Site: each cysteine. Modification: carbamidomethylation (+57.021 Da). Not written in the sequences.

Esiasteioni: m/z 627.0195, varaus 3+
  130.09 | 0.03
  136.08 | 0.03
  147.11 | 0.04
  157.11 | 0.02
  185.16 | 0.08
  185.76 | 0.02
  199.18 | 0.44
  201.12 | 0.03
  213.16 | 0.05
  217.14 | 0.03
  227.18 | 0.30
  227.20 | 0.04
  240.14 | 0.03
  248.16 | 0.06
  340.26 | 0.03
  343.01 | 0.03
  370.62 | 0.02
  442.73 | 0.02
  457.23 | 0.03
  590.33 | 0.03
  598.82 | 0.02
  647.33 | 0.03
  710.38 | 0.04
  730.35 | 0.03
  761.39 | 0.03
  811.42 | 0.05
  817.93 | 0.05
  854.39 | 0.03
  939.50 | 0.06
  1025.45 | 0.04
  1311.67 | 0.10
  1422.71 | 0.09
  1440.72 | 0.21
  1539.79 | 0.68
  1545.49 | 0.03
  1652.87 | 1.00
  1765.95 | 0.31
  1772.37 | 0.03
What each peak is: 147.11 y1+ +K | 248.16 y2+ +T | 710.38 y6+ | 811.42 y7+ +T | 939.50 y8+ +K | 1311.67 y11+ +DEK | 1440.72 y12+ +E | 1539.79 y13+ +V | 1652.87 y14+ +I | 1765.95 y15+ +L | 227.18 b2+ +LL | 340.26 b3+ +I | 130.09 y1-NH3+ | 647.33 y11-H2O++ | 1422.71 y12-H2O+ | 761.39 y13-H2O++ | 817.93 y14-H2O++ | 199.18 a2+ | 185.16 int IV-CO | 213.16 int IV | 457.23 int IVED | 136.08 imm. Y
Top hit: LLIVEDEKKTGEYLTK [low, 50%] or ILIVEDEKKTGEYLTK [low, 50%]
The sequence fits with Ile and with Leu.
Neutral mass: 1878.037 Da

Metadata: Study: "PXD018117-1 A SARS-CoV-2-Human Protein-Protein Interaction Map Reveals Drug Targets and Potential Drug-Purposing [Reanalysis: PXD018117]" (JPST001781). The protease used was trypsin. Which instrument? Q Exactive Plus.